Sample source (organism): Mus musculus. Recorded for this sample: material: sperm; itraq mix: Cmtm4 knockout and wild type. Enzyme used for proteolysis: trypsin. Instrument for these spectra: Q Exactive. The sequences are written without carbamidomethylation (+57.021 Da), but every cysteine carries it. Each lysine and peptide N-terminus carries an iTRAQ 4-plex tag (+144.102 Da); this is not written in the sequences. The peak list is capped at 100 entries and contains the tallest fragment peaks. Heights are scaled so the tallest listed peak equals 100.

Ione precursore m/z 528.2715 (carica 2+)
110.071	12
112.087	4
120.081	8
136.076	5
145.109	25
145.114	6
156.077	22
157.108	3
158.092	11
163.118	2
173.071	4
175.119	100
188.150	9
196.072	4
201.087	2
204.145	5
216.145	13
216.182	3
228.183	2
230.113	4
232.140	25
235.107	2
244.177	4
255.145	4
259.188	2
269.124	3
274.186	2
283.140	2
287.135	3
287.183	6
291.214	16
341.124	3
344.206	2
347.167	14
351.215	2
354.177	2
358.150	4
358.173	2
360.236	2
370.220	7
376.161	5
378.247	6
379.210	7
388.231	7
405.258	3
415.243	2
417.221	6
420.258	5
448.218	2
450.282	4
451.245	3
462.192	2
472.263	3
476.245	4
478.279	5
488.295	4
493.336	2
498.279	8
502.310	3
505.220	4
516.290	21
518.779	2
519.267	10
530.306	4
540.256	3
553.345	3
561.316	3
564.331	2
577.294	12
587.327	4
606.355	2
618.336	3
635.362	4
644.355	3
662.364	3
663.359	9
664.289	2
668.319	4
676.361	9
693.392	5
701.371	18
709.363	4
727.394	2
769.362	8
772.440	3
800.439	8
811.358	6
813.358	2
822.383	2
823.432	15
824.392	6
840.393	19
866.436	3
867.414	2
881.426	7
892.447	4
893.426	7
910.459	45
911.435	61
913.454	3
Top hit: AATQFW[+31.9898]R
How sure: 0.90
Chemical formula: C45[13C]3H70N13[15N]O13; Bonds covered: 6 of 6; Source protein: Protein disulfide-isomerase A4 (Pdia4, P08003); Taxon: Mus musculus; Precursor neutral mass: 1054.528 Da; Stretches of unproven order: none
Peak assignments:
immonium R-NH3	112.087
immonium F	120.081
whole tag	145.109
y1-H2O	157.108
y1-NH3	158.092
y1	175.119
a1	188.150
b1	216.145
a2	259.188
b2	287.183
a3	360.236
b3-H2O	370.220
y2-NH3	376.161
b3	388.231
internal ATQF	448.218
a4	488.295
b4-H2O	498.279
b4	516.290
precursor-H2O²⁺	519.267
y3	540.256
a5	635.362
b5	663.359
y4	668.319
y5	769.362
y6-H2O	822.383
y6	840.393
b6	881.426